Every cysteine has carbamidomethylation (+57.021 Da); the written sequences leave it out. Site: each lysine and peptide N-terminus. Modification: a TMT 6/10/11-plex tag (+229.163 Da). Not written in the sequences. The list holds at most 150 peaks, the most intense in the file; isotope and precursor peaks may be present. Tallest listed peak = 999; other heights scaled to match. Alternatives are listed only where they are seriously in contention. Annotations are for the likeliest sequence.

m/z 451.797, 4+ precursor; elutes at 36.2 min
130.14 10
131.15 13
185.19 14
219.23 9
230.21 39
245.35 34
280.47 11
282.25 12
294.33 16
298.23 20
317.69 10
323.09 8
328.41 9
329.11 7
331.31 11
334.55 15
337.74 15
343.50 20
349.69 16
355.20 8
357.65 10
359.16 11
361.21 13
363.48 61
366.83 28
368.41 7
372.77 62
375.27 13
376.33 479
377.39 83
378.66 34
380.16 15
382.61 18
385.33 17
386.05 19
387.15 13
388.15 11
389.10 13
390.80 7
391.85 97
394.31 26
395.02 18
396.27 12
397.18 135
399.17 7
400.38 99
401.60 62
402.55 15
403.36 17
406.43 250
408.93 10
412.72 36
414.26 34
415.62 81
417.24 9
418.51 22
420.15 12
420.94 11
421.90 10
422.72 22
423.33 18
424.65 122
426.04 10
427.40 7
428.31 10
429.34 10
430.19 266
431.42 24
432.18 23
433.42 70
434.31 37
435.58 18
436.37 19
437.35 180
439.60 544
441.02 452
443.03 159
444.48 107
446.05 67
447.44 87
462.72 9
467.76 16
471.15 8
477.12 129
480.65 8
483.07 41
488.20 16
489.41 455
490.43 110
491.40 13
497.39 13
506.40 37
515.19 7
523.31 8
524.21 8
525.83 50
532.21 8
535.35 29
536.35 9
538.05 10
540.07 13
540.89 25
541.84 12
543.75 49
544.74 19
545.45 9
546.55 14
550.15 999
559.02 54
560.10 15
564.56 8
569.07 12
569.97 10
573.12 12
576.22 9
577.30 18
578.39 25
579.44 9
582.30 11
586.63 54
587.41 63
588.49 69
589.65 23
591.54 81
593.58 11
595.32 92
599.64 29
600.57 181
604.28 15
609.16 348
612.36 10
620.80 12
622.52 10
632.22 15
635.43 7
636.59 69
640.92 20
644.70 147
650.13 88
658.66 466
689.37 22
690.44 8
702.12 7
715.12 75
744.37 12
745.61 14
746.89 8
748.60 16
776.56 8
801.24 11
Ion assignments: 376.33: y1 +K, 489.41: y2 +I, 588.49: y3 +V, 689.37: y4 +T, 587.41: b1 +K, 609.16: b7++, 406.43: b7+++, 658.66: b8++ +V, 439.60: b8+++, 715.12: b9++ +I, 477.12: b9+++, 447.44: precursor-H2O++++, 377.39: y1 isotope, 490.43: y2 isotope, 589.65: y3 isotope, 690.44: y4 isotope
Possible sequences: {"KTRPSSTVIK": 0.98}
Modified residues: only the fixed ones
Molecular formula: C72[13C]12H149N18[15N]3O21
Explained intensity: 37%
Backbone bonds with an ion: 5 of 9
Source protein: Heterochromatin protein 1-binding protein 3 (HP1BP3, Q5SSJ5)
Location: 508-517
Species: Homo sapiens
Residues whose order the peaks leave open: T2-S6

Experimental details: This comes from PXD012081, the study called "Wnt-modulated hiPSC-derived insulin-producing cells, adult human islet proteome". Source organism: Homo sapiens. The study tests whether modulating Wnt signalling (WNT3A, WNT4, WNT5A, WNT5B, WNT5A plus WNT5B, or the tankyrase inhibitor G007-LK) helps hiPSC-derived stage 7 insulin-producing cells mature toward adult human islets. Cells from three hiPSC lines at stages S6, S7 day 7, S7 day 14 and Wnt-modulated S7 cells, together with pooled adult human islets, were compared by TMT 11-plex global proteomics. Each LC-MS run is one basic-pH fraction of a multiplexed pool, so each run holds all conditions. Recorded for this sample: run type: fraction series; material: hiPSC-derived pancreatic endocrine cells and adult pancreatic islets (mixed in TMT pool); extract: basic pH reversed-phase peptide fraction. Digestion enzyme: trypsin. The mass spectrometer used was Orbitrap Fusion, with CID as the fragmentation method. Fragments were measured at unit resolution, so match them within 0.5 m/z.